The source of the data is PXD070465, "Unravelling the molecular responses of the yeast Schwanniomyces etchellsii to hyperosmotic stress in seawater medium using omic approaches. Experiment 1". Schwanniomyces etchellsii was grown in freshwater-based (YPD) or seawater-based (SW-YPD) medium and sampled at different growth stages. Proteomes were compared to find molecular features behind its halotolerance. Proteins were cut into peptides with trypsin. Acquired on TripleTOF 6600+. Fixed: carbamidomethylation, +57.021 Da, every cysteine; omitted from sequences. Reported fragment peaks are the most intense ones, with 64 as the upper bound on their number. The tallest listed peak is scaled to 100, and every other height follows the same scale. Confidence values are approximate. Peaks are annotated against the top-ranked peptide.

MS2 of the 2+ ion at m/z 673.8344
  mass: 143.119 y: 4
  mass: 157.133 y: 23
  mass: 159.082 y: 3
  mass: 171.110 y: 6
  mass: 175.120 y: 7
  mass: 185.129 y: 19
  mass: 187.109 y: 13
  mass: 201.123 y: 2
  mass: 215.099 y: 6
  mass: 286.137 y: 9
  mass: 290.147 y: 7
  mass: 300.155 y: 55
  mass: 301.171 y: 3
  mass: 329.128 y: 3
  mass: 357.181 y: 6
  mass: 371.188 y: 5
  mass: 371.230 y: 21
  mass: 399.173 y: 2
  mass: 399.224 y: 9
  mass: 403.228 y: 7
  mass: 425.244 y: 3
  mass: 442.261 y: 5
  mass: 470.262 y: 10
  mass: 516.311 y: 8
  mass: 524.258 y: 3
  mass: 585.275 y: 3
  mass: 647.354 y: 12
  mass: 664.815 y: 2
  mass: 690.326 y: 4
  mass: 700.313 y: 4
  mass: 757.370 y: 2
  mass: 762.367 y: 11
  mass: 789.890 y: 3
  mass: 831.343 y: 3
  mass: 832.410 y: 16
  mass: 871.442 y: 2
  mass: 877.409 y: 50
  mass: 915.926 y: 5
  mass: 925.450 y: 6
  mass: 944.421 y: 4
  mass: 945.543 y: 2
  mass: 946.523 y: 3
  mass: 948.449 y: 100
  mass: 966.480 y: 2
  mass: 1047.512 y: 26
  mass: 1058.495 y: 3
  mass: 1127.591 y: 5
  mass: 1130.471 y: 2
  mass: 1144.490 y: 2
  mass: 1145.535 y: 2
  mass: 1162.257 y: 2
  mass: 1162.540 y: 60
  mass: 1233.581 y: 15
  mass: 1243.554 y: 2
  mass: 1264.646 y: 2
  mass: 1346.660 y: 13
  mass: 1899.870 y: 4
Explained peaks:
y(1) +R: 175.120
y(2) +D: 290.147
y(3) +L: 403.228
y(4) +L: 516.311
y(5) +M: 647.354
y(6) +D: 762.367
y(7) +D: 877.409
y(8) +A: 948.449
y(9) +V: 1047.512
y(9)^2: 524.258
y(10) +D: 1162.540
y(11) +A: 1233.581
b(2) +LA: 185.129
b(3) +D: 300.155
b(4) +V: 399.224
b(5) +A: 470.262
b(7) +DD: 700.313
b(8) +M: 831.343
b(9) +L: 944.421
y(10)-NH3: 1145.535
a(2): 157.133
a(4): 371.230
prec: 1346.660
internal ADV: 286.137
Candidate: LADVADDMLLDR
Confidence: almost certain, 99%
Calculated monoisotopic mass: 1345.6548 Da; Precursor mass error: -0.4 ppm; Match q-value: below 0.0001; Measured neutral mass: 1345.654 Da; Order not shown by the fragments: none